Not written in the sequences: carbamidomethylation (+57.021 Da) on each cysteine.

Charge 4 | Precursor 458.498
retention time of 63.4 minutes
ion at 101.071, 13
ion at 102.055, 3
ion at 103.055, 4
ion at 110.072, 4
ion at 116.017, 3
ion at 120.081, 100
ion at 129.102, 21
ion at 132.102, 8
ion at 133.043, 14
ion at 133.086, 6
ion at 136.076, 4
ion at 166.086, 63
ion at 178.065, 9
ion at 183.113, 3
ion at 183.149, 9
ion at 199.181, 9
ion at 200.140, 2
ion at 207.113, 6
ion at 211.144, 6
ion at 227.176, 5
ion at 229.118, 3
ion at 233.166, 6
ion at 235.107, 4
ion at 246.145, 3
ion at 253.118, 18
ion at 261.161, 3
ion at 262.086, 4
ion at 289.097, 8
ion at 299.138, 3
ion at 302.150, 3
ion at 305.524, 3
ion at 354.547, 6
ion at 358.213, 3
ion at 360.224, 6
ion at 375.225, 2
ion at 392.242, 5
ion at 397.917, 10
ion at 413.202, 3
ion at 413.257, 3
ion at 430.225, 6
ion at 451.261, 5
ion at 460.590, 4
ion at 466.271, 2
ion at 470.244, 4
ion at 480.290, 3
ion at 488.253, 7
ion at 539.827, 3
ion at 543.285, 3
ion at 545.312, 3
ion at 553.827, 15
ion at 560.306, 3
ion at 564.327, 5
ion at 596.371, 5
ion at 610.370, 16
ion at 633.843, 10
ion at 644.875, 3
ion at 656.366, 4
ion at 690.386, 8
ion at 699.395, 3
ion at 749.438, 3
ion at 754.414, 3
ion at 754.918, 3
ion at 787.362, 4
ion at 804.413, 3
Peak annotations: 101.07 = imm(Q); 110.07 = imm(H); 120.08 = imm(F); 133.04 = imm(C(cam)); 166.09 = y1; 183.11 = b2-NH3; 183.15 = int PI-CO; 200.14 = b2; 211.14 = int PI; 233.17 = int IF-CO; 235.11 = y2-H2O; 253.12 = y2; 261.16 = int IF; 289.10 = int CQ; 358.21 = int PIF; 375.23 = b7++; 460.59 = b12+++; 480.29 = b9++; 545.31 = b10-NH3++; 553.83 = b10++; 564.33 = b5; 610.37 = b11++; 690.39 = b12++; 749.44 = b7; 754.41 = b13++; 754.92 = b13++ M+1
Match: KAVQHGKPIFICQASF
Certainty: firm, 99%
PTMs: only the fixed ones
Cleavages seen: 10 of 15
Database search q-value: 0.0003
Organism: Homo sapiens
Order taken from the database: K1-A2, V3-H5, G6-K7, P8-I9

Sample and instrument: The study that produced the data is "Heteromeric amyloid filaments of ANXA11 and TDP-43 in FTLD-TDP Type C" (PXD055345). The specimen is from Homo sapiens. The sample: material: prefrontal cortex, sarkosyl-insoluble filament extract; clinical group: FTLD-TDP type C; extract: sarkosyl-insoluble, chymotrypsin digest; fraction: 3. Digested with chymotrypsin. Tandem mass spectra were obtained on Q Exactive Plus by means of HCD fragmentation.